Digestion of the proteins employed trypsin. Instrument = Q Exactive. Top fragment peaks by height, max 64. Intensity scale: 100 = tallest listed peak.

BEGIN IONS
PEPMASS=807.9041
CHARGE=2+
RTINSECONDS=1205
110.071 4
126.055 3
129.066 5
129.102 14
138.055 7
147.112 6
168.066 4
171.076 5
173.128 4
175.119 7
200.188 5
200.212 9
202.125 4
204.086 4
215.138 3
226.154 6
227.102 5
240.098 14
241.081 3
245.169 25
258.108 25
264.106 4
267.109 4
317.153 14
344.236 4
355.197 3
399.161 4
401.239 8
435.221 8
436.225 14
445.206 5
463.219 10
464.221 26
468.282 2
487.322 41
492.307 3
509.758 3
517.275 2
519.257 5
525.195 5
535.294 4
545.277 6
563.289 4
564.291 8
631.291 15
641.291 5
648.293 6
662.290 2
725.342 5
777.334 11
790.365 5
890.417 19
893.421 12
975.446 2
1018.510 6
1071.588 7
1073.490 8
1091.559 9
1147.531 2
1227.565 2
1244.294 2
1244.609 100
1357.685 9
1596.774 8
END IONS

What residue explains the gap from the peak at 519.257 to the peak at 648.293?
Peak-to-peak difference 129.036; matches glutamate (E), residue mass 129.043.

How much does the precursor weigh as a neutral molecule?
1613.794 Da, found by subtracting 1.00728 from the m/z and multiplying the difference by 2.

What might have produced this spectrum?
EQIPEKLEESQER
Estimated probability: 0.99
Could also be: nothing close

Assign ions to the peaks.
y10 1244.609 | b2 258.108 | y7 890.417 | b2-H2O 240.098 | y6 777.334 | y11 1357.685 | y1 175.119 | y8 1018.510 | y5 648.293 | y4 519.257 | y8++ 509.758 | b2-NH3 241.081 | int(PEK) 355.197 | int(IPEK) 468.282 | y10-NH3 1227.565

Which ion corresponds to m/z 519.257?
The identity of the m/z 519.257 peak is y4: the last 4 residues (SQER), charge 1+.

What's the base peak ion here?
The annotation at m/z 1244.609 is y10, which stands for the last 10 residues (PEKLEESQER), charge 1+.

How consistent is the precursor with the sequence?
The computed m/z is 807.9021; the error is therefore +2.5 ppm.

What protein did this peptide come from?
Microtubule-associated protein futsch (LOC725131, A0A7M7SP15), residues 1117 to 1129.